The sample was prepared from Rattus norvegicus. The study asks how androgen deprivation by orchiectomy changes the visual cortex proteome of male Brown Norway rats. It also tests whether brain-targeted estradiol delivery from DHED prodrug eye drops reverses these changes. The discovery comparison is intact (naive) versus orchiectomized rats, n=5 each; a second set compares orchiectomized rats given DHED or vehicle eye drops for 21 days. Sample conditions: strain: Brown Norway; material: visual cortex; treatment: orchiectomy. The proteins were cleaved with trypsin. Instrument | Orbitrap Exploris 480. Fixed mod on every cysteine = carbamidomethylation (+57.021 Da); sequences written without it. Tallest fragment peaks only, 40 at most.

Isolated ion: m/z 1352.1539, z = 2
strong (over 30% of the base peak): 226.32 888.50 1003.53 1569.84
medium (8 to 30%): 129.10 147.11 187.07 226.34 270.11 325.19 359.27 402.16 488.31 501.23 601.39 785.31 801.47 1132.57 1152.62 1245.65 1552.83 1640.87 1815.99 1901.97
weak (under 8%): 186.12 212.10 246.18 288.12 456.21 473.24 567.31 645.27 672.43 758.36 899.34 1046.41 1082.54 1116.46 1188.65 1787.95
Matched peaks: 129.10 y1-H2O | 147.11 y1 | 187.07 b2 | 212.10 internal-PN | 246.18 y2 | 270.11 b3-H2O | 288.12 b3 | 325.19 internal-PNI | 359.27 y3 | 402.16 b4 | 473.24 a5 | 488.31 y4 | 501.23 b5 | 567.31 internal-PNILE | 601.39 y5 | 672.43 y6 | 801.47 y7 | 888.50 y8 | 899.34 b10-NH3 | 1003.53 y9 | 1046.41 b11-NH3 | 1116.46 b12-H2O | 1132.57 y10 | 1245.65 y11 | 1569.84 y14 | 1640.87 y15 | 1787.95 y16 | 1901.97 y18
Matches:
* DATNVGDEGGFAPNILEN(deam)SEALELVK - 99%
PTMs: deamidation on N18 | Chemical formula: C116H183N29O45 | Error: +0.4 ppm | Explained intensity: 69% | Backbone bonds with an ion: 19 of 25 | Organism: Rattus norvegicus | Residues whose order the peaks leave open: D1-A2, G6-E8, P13-I15